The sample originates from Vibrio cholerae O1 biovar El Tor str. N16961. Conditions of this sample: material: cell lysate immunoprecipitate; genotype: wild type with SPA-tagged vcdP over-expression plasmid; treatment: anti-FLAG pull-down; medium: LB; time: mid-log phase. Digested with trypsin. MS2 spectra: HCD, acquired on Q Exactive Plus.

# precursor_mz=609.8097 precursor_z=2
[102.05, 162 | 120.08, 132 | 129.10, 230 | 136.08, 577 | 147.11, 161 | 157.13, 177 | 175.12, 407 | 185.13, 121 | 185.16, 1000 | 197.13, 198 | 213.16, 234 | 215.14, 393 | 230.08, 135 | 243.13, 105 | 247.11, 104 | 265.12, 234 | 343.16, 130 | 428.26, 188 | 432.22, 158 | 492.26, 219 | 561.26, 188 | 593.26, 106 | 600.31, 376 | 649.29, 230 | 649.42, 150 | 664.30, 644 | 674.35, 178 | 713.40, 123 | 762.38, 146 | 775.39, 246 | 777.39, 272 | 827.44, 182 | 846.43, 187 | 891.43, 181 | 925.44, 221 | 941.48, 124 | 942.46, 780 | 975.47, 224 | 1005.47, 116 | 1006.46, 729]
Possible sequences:
1. VIN[Deamidated]NLGDM[Oxidation]GIR (very high, 98%)
Formula: C50H87N15O18S
Theoretical neutral mass: 1217.6074 Da
Error: -2.1 ppm
Matched intensity: 52%
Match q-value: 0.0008
Protein match: Membrane protein insertase YidC (yidC, Q9KVY4)
Fragment ions:
175.12	y1
185.16	a2
213.16	b2
343.16	internal-IN[Deamidated]N
428.26	y4-CH4SO
492.26	y4
600.31	y6-CH4SO
664.30	y6
713.40	y7-CH4SO
777.39	y7
827.44	y8-CH4SO
891.43	y8
942.46	y9-CH4SO
1006.46	y9